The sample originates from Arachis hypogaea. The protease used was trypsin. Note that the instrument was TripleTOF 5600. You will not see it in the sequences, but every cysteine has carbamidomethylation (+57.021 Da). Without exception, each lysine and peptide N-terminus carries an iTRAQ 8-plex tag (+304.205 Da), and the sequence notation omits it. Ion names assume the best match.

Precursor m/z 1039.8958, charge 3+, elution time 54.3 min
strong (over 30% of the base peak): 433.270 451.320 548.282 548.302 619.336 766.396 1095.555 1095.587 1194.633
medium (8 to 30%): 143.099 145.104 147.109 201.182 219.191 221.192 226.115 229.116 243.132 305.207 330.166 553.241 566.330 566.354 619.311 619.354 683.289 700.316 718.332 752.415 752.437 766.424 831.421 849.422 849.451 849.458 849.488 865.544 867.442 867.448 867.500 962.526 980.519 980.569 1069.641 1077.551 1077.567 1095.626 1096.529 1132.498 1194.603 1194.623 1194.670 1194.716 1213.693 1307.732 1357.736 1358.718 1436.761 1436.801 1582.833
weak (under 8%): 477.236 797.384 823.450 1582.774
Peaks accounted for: TLD internal (330.166), b1 (433.270), y1 (451.320), FTLD internal (477.236), b2 (548.302), y2 (566.354), b3 (619.336), y3 (752.415), b4 (766.396), b5-H2O (849.451), b5 (867.448), y15++ (962.526), b6 (980.519), b7-H2O (1077.551), b7 (1095.555), b8 (1194.633), b9 (1307.732), b10 (1436.761), y12 (1582.833)
First choice: QDAFTLDVLEVPQGSGSGFIWDK (99%)
Formula: C128[13C]14H217N33[15N]2O43 | Theoretical neutral mass: 3116.6280 Da | Mass error: +12.0 ppm | Backbone bonds with an ion: 14 of 22 | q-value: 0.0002 | Observed mass: 3116.666 Da | Order not fixed by the main ion series: P12-I20